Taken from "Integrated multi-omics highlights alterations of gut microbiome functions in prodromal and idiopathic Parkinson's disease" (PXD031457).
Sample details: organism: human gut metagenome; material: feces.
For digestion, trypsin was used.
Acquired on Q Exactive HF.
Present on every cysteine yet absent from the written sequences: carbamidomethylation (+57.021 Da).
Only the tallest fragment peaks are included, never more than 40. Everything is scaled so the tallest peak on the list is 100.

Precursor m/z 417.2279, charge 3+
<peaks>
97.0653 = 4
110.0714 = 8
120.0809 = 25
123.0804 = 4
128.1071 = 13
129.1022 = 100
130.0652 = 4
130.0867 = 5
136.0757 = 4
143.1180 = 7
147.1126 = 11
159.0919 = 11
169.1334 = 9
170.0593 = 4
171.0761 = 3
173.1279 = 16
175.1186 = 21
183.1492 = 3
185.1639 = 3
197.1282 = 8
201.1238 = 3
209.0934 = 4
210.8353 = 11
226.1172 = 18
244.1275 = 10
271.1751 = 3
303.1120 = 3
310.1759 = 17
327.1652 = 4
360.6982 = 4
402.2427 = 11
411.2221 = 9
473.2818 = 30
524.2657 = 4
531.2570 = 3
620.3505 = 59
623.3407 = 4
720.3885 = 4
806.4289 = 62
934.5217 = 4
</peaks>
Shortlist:
- VTDKWFANLR 99%
Mods: none
Monoisotopic mass: 1248.6615 Da
Intensity explained: 50%
Bond coverage: 7 of 9
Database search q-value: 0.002
Assigned peaks: 120.0809 Imm-F | 159.0919 Imm-W | 173.1279 a2+ | 175.1186 y1+ | 201.1238 b2+ | 244.1275 internal DK | 271.1751 y2-NH3+ | 402.2427 y3+ | 411.2221 prec-H2O+++ | 473.2818 y4+ | 531.2570 internal TDKW | 620.3505 y5+ | 806.4289 y6+ | 934.5217 y7+